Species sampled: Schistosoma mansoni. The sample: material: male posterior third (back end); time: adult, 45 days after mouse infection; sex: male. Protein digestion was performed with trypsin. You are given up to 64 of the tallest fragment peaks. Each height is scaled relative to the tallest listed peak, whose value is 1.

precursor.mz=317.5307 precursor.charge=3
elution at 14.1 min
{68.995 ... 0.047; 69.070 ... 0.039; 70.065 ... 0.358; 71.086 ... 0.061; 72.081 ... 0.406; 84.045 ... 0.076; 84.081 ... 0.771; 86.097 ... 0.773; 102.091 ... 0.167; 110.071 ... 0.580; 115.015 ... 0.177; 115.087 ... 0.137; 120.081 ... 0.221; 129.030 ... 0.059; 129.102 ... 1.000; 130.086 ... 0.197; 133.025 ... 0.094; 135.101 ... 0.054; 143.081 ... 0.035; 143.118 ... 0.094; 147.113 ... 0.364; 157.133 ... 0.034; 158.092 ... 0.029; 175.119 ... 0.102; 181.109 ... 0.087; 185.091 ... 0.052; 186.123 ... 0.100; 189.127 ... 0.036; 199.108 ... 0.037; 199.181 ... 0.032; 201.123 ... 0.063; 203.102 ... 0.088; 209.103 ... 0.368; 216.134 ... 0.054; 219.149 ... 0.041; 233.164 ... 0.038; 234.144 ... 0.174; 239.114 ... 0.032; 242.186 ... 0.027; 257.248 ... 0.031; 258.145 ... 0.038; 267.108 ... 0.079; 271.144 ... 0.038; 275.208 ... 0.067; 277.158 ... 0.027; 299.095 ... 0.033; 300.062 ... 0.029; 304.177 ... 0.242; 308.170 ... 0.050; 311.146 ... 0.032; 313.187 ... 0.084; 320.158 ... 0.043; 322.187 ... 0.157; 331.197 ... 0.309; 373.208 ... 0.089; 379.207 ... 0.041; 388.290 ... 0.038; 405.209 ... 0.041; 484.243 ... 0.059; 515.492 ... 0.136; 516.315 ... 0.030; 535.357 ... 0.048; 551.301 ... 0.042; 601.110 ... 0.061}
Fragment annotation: 147.113 is y1 +K | 234.144 is y2 +S | 331.197 is y3 +P | 516.315 is y5 +GK | 209.103 is b2 +HA | 322.187 is b3 +L | 129.102 is y1-H2O | 130.086 is y1-NH3 | 216.134 is y2-H2O | 313.187 is y3-H2O | 304.177 is b3-H2O | 181.109 is a2 | 185.091 is internal-PS | 186.123 is internal-GK | 70.065 is imm. P | 84.081 is imm. K-NH3 | 86.097 is imm. L/I | 110.071 is imm. H
Matches:
1) HALLGKPSK 99%
Mods: none
Chemical formula: C43H75N13O11
Calculated monoisotopic mass: 949.5709 Da
Error: -0.7 ppm
From protein: Synembryn, putative (C4Q4S4)
Protein positions: 409-417
Neutral mass: 949.570 Da
Residues whose order the peaks leave open: H1-A2, G5-K6